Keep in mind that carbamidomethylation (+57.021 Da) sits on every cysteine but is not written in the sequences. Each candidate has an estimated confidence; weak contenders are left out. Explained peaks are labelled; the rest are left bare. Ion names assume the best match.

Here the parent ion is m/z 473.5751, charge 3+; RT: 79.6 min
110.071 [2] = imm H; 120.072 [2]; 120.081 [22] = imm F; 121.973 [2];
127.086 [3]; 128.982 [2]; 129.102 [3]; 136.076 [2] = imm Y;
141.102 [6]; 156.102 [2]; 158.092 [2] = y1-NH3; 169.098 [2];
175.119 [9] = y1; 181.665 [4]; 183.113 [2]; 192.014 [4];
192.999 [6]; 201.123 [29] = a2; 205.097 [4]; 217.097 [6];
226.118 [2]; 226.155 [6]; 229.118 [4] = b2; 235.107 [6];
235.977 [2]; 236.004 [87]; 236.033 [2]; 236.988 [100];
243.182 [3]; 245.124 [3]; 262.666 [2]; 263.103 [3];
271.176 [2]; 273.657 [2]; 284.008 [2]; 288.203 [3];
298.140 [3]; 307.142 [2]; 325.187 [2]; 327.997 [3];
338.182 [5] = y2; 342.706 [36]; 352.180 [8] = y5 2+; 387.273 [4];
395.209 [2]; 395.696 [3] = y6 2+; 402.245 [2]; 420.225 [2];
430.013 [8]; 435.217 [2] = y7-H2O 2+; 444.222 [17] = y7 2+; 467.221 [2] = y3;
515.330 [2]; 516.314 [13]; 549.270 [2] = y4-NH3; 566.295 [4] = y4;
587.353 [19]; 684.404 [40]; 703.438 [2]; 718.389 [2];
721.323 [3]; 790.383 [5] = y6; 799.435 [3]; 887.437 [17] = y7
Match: DIFGVPSHVEYR (high, 99%)
Error: +3.1 ppm
Intensity explained: 24%
Cleavages seen: 8 of 11
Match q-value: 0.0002
Source protein: Probable glutamine-binding lipoprotein GlnH (GLNBP) (glnH, P96257)
Residues: 129-140
Protein's organism: Mycobacterium tuberculosis

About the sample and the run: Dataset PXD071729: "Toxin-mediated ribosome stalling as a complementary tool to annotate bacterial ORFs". The sample is from Mycobacterium tuberculosis H37Rv. Protein digestion was performed with trypsin. Mass spectrometer: Orbitrap Eclipse.